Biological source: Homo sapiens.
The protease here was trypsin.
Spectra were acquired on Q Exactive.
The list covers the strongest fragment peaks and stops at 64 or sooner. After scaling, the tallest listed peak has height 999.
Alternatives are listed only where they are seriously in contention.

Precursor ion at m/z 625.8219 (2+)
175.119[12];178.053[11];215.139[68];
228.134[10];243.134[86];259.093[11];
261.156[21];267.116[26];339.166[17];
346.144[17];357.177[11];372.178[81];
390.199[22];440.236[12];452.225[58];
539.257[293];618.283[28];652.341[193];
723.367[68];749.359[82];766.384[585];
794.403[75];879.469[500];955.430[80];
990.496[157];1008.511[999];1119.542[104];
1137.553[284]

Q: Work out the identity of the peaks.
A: 1008.51 y8, 766.38 y6, 879.47 y7, 539.26 y4, 1137.55 y9, 652.34 y5, 990.50 y8-H2O, 1119.54 y9-H2O, 243.13 b2, 749.36 y6-NH3, 372.18 b3, 215.14 a2, 452.23 y3, 339.17 internal-ELN-H2O, 440.24 y7^2, 175.12 y1, 259.09 internal-EE, 357.18 internal-ELN, 228.13 internal-LN

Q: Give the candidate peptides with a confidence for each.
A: LEELNLSYNR, probability 99%

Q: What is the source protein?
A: Podocan (PODN, Q7Z5L7), residues 406 to 415.

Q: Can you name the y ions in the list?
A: y1, y3, y4, y5, y6, y7, y8 and y9.